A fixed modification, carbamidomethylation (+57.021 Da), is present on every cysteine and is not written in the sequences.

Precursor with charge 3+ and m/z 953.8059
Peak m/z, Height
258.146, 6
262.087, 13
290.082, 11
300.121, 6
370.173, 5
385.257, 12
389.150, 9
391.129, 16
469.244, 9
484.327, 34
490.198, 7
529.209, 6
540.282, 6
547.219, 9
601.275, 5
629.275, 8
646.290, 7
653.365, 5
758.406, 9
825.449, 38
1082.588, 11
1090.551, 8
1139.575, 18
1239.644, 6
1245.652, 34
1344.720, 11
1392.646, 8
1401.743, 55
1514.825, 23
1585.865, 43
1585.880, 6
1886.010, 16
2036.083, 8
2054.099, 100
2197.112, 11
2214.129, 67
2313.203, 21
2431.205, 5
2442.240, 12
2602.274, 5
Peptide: GVTCEVCPASNVALGVYEKPEDVPLR
Confidence in the match: 99%
Calculated mass: 2858.3943 Da | Mass error: +0.6 ppm | Share of listed intensity explained: 88% | Bond coverage: 15 of 25 | Taxon: Streptomyces rimosus | Neutral mass: 2858.396 Da | Order not shown by the fragments: G1-T3, P8-A9, S10-V12, E18-K19, P20-D22, P24-R26
Ions assigned: 258.146 (b3+); 262.087 (TC internal); 290.082 (CE internal); 370.173 (PASN internal); 385.257 (y3+); 389.150 (CEV internal); 391.129 (TCE internal); 469.244 (PASNV internal); 484.327 (y4+); 490.198 (VTCE internal); 529.209 (b5-H2O+); 540.282 (PASNVA internal); 547.219 (b5+); 646.290 (b6+); 825.449 (y7+); 1082.588 (y9+); 1245.652 (y10+); 1344.720 (y11+); 1401.743 (y12+); 1514.825 (y13+); 1585.865 (y14+); 1886.010 (y17+); 2036.083 (y19-H2O+); 2054.099 (y19+); 2197.112 (y20-NH3+); 2214.129 (y20+); 2313.203 (y21+); 2442.240 (y22+); 2602.274 (y23+)

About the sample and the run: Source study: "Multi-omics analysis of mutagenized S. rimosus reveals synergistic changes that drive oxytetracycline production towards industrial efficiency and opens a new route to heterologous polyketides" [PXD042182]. Sample species: Streptomyces rimosus subsp. rimosus. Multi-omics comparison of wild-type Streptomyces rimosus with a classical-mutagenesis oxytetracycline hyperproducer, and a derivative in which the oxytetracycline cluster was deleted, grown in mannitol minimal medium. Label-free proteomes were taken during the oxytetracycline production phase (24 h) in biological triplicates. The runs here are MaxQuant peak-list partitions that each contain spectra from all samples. Sample conditions: material: cells. Proteins were subjected to digestion with trypsin. The measurements were made on Q Exactive HF. Fragment m/z values are singly charged equivalents where a charge could be assigned, and as recorded otherwise.